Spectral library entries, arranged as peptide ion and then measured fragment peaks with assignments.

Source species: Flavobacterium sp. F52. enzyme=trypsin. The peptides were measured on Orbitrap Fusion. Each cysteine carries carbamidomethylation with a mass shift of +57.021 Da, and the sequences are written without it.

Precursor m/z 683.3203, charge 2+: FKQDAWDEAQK
BEGIN PEAKS
	363.188:135
	379.159:100
	404.228:113 (b(3))
	451.239:155
	475.251:128 (y(4))
	508.224:91
	510.577:89
	513.233:179
	519.256:91 (b(4))
	532.746:145
	536.257:104
	537.255:104
	545.745:127 (y(9)²⁺)
	546.254:261
	561.252:211
	566.764:97
	570.257:571
	570.758:703
	575.767:342
	576.268:365
	580.281:186
	582.750:118
	583.255:217
	590.276:350 (y(5))
	606.328:123
	609.792:440 (y(10)²⁺)
	610.289:444 (y(10)²⁺ 13C)
	617.297:609
	619.228:131
	622.783:259
	626.799:243
	631.790:558
	640.290:366
	657.798:108
	660.811:89
	666.302:176
	666.788:205
	674.311:163
	674.350:106
	674.812:760 (parent-NH3²⁺)
	675.311:999 (parent-NH3²⁺ 13C)
	730.384:275
	749.340:94
	776.356:477 (y(6))
	787.357:260
	817.310:95
	841.410:134
	847.390:180 (y(7))
	848.392:182 (y(7) 13C)
	858.434:262
	870.378:90
	888.407:324
	916.426:92
	962.421:267 (y(8))
	993.406:122
	1074.458:155 (b(9)-NH3)
	1082.494:93
	1090.479:393 (y(9))
	1091.479:517 (b(9))
	1093.479:99
	1139.511:381
	1150.546:131
	1165.501:120
	1220.516:154
END PEAKS
Chance of being right: 99%

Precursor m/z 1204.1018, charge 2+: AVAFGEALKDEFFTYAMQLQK
BEGIN PEAKS
	239.154:95
	275.175:202 (y(2))
	328.163:190
	377.235:253
	388.255:777 (y(3))
	403.198:171
	491.268:183
	517.317:209
	518.257:95
	520.263:152
	544.264:297
	544.327:240
	547.286:171 (a(6))
	557.256:126
	575.276:196 (b(6))
	576.290:183
	633.327:158
	646.314:715 (b(7))
	648.352:335
	688.366:177
	701.355:82 (y(6)-NH3)
	718.393:715 (y(6))
	731.408:158 (a(8))
	741.372:171
	746.362:278
	754.876:405 (b(14)-H2O²⁺)
	759.406:240 (b(8))
	763.886:133 (b(14)²⁺)
	777.429:215
	780.391:284
	801.337:164
	833.406:202
	837.427:139
	872.928:190 (y(14)-NH3²⁺)
	880.930:164 (b(16)²⁺)
	882.456:133
	887.497:284 (b(9))
	892.432:139
	905.503:253
	916.954:171 (y(15)²⁺)
	937.931:417 (b(17)-NH3²⁺)
	982.483:259 (y(8))
	982.528:259
	1011.508:82
	1054.004:259
	1063.529:82
	1066.026:278
	1067.010:253 (b(19)²⁺)
	1069.030:164
	1083.521:999 (y(18)²⁺)
	1119.044:335 (y(19)²⁺)
	1131.042:506 (b(20)²⁺)
	1132.061:164
	1146.345:228
	1176.814:215
	1179.608:322
	1195.104:221 (parent-H2O²⁺)
	1196.081:215
	1198.612:139
	1202.410:164
	1206.176:82
	1207.237:228
	1407.702:152 (b(13)-H2O)
	1607.870:133
END PEAKS
Chance of being right: 99%

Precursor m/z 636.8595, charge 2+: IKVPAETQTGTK
BEGIN PEAKS
	242.188:118 (b(2))
	256.166:132
	298.144:13
	323.245:59 (b(3)-H2O)
	324.225:14 (b(3)-NH3)
	341.255:303 (b(3))
	381.173:14
	397.204:19 (internal-VPAE)
	406.230:48 (y(4))
	457.733:17 (y(9)-H2O²⁺)
	466.736:189 (y(9)²⁺)
	490.708:11
	499.253:15
	516.272:87 (y(10)²⁺)
	527.242:10 (internal-PAETQ)
	534.286:23 (y(5))
	563.782:14
	580.317:74 (y(11)²⁺)
	610.280:15
	611.276:12
	627.853:14 (parent-H2O²⁺)
	628.293:34 (internal-PAETQT)
	629.315:14
	728.368:10
	764.373:51 (y(7))
	768.359:16
	786.359:19
	817.401:11 (y(8)-H2O)
	835.410:87 (y(8))
	896.446:10
	914.455:27 (y(9)-H2O)
	932.464:999 (y(9))
	1022.499:13
	1031.535:239 (y(10))
END PEAKS
Chance of being right: 99%